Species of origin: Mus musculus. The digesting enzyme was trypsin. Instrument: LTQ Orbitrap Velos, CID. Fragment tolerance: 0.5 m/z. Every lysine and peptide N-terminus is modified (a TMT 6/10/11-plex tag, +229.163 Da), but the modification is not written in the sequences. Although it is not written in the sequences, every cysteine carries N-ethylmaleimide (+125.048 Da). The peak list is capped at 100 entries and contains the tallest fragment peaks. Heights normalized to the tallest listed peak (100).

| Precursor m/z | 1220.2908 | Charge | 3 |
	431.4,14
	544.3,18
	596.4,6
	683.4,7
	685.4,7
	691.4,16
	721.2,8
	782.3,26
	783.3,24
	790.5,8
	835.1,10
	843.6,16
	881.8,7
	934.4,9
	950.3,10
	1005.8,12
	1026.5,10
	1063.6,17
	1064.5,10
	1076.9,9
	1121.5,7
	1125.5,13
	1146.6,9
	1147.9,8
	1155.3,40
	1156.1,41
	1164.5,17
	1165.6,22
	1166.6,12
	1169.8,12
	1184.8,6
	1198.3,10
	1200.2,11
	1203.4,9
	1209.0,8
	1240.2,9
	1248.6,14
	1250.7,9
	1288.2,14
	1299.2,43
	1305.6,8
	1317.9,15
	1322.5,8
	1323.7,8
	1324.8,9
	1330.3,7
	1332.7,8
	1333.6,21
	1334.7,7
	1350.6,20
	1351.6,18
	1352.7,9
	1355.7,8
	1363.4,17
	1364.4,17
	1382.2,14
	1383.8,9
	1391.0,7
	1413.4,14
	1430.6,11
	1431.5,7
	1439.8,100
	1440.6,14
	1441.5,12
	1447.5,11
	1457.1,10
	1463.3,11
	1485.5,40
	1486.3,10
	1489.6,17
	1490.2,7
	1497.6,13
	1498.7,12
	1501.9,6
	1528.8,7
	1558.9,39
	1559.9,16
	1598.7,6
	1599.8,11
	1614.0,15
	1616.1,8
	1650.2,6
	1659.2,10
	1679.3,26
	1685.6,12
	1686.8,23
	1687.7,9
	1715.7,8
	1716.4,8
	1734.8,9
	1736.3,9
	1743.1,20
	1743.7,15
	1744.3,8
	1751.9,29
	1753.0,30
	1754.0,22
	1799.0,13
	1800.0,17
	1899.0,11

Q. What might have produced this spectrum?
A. NSLFGSVETWPWQVLSTGGKEDVSYEER
Assignment confidence: 99%

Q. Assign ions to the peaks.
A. 431.4 -> b2; 544.3 -> b3; 596.4 -> y4; 683.4 -> y5; 691.4 -> b4; 782.3 -> y6; 843.6 -> y13++; 934.4 -> b7; 1026.5 -> y8; 1063.6 -> b8; 1064.5 -> b8 13C; 1155.3 -> y18++; 1164.5 -> b9; 1248.6 -> y19++; 1332.7 -> b10-H2O; 1333.6 -> b10-NH3; 1334.7 -> b10-NH3 13C; 1350.6 -> b10; 1351.6 -> b10 13C; 1363.4 -> y21++; 1383.8 -> y9; 1497.6 -> y11; 1498.7 -> y11 13C; 1598.7 -> y12; 1614.0 -> b25++; 1743.1 -> b27++; 1799.0 -> y14; 1800.0 -> y14 13C

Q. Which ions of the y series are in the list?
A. y4, y5, y6, y8, y9, y11, y12, y13, y14, y18, y19 and y21.

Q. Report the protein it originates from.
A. Heme-binding protein 1 (Hebp1, Q9R257), residues 7 to 34.